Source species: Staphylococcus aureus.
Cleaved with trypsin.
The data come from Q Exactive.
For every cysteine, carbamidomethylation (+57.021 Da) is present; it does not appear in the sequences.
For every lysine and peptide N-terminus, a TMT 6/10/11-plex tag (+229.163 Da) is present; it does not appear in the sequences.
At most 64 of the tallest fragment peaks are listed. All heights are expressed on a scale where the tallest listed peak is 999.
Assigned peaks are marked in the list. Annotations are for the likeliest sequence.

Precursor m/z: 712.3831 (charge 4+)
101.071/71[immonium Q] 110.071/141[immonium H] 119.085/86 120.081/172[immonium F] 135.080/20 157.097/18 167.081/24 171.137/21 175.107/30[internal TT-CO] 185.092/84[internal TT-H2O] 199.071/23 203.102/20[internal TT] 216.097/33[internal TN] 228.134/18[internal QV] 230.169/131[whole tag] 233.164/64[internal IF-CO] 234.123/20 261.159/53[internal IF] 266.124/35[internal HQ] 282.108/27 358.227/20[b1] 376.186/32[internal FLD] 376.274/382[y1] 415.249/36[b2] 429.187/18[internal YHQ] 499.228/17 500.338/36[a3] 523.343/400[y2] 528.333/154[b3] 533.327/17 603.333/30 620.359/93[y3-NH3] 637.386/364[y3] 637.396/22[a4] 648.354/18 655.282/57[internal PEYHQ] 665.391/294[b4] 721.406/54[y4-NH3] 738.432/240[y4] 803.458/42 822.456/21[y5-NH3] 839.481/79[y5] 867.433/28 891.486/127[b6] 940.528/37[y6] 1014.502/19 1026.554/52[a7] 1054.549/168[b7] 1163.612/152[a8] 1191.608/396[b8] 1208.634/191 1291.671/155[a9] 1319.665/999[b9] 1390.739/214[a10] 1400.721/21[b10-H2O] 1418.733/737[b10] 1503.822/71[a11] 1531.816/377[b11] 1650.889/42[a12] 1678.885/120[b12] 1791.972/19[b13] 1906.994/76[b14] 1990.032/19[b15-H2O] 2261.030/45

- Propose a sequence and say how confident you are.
  QGIHPEYHQVIFLDTTTNFK (0.90)